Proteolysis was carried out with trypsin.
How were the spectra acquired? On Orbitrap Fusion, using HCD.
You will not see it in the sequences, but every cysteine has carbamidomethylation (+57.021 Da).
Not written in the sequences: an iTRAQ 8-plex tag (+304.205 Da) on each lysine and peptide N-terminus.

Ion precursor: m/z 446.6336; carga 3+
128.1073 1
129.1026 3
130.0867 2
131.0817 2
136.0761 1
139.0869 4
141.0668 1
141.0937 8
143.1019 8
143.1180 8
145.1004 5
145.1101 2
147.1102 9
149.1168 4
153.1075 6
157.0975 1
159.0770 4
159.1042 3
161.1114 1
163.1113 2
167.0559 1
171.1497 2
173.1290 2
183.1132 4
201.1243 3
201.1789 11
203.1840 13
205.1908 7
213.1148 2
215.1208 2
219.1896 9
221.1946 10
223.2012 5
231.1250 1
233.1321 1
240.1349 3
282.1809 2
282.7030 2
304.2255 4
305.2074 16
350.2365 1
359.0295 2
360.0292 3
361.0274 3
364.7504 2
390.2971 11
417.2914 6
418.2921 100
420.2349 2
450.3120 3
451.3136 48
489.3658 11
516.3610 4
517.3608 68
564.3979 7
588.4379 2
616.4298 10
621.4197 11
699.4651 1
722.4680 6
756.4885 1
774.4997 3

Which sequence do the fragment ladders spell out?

The precursor appears at m/z 446.6336 with charge 3+; its neutral mass is 1336.879 Da.

y ions: C-terminus first, starting mass water plus a proton (19.018):
y1 451.3136: +432.2958 = K(+304.21)
y2 564.3979: +113.0843 = L/I
y3 621.4197: +57.0218 = G
y4 722.4680: +101.0483 = T
Final y -> MH+: 615.42 = a stretch that the mass alone does not identify

From the N-terminus, the b series, with one proton (1.007) as its origin:
b1 418.2921: +417.2848 = L/I with the terminal +304.21
b2 517.3608: +99.0687 = V
b3 616.4298: +99.0690 = V
b5 774.4997: +158.0699 = possibly A + S, or G + T (order not shown)
From the last b ion to the whole peptide (MH+, less water): 545.38 = possibly K(+304.21) + L/I (order not shown)

Matched to LVVTGLK, 1336.890 Da calc. Telling L from I takes more than these masses.

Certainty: firm
Explained peaks: {"418.2921": "b1", "517.3608": "b2", "451.3136": "y1", "621.4197": "y3", "489.3658": "a2", "390.2971": "a1", "616.4298": "b3", "564.3979": "y2", "722.4680": "y4", "183.1132": "int(VT-H2O)", "159.0770": "int(TG)", "774.4997": "b5", "201.1243": "int(VT)", "131.0817": "int(TG-CO)", "588.4379": "a3", "173.1290": "int(VT-CO)", "282.7030": "y2^2+", "756.4885": "b5-H2O", "699.4651": "b4-H2O"}